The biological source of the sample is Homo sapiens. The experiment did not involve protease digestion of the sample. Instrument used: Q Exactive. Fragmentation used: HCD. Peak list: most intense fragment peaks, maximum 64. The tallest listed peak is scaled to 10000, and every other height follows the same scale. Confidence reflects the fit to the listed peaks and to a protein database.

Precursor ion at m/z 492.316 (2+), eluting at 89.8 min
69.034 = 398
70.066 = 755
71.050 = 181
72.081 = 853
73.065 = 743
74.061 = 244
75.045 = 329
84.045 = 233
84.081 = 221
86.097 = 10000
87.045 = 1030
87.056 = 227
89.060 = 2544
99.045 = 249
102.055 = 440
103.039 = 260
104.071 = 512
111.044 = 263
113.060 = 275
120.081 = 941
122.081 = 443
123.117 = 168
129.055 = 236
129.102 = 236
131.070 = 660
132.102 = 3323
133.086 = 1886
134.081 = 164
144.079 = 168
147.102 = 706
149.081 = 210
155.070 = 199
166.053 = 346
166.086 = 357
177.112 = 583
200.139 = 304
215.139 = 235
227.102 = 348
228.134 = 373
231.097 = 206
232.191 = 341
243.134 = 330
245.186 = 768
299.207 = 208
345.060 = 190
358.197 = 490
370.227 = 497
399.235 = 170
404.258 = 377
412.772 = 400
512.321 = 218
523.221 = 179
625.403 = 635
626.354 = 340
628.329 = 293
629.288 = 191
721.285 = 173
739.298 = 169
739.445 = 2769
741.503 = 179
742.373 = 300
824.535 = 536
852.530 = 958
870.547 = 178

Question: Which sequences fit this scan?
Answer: {"IERLINLL": "almost certain, 99%"}

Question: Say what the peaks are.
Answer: 132.102 y1, 245.186 y2, 741.503 y6, 870.547 y7, 243.134 b2, 399.235 b3, 512.321 b4, 625.403 b5, 739.445 b6, 370.227 b6^2+, 852.530 b7, 215.139 a2, 824.535 a7, 200.139 internal-IN-CO, 228.134 internal-IN, 84.045 imm. E-H2O, 86.097 imm. L/I, 87.056 imm. N, 102.055 imm. E

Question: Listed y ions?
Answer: y1, y2, y6 and y7.

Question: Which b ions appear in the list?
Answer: b2, b3, b4, b5, b6 and b7.

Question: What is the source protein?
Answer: Protein virilizer homolog (VIRMA, Q69YN4), residues 624 to 631.